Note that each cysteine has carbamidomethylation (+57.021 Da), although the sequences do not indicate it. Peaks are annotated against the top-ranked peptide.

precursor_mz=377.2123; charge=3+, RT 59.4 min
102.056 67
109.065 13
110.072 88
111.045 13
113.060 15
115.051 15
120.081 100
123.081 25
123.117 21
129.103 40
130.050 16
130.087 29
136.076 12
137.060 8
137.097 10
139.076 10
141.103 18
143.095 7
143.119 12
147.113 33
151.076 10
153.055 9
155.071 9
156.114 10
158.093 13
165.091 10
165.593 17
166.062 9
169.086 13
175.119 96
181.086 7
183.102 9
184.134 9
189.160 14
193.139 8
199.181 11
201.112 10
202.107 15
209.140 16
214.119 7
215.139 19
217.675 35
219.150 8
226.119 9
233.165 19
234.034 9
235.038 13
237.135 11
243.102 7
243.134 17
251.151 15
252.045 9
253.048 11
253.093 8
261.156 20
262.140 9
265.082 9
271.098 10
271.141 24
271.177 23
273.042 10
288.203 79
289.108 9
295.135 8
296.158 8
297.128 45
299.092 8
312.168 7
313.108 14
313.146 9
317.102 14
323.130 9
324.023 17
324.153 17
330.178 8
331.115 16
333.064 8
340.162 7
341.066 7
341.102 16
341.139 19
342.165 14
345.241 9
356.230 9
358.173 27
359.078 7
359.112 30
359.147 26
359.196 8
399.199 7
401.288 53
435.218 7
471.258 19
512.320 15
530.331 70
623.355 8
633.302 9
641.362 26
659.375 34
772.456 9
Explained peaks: 102.056 (immonium E), 158.093 (y1-NH3+), 175.119 (y1+), 271.177 (y2-NH3+), 288.203 (y2+), 330.178 (a2+), 340.162 (b2-H2O+), 358.173 (b2+), 401.288 (y3+), 471.258 (b3+), 512.320 (y4-H2O+), 530.331 (y4+), 641.362 (y5-H2O+), 659.375 (y5+), 772.456 (y6+)
Candidate: DK[+114.0429]LEEILR (about even) / DK[+114.0429]LEELIR (about even)

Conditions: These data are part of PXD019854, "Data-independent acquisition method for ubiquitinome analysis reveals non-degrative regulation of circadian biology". Sample origin: Homo sapiens. Experimental condition: strain: U2OS; material: cells; treatment: MG132 (proteasome inhibitor); dose: 10 µM; time: 4 h; medium: DMEM with 10% fetal bovine serum; extract: diGly (K-ε-GG) antibody enrichment; fraction: pool P1. Protease: trypsin. Mass spectrometer: Q Exactive. Fragmentation method: HCD.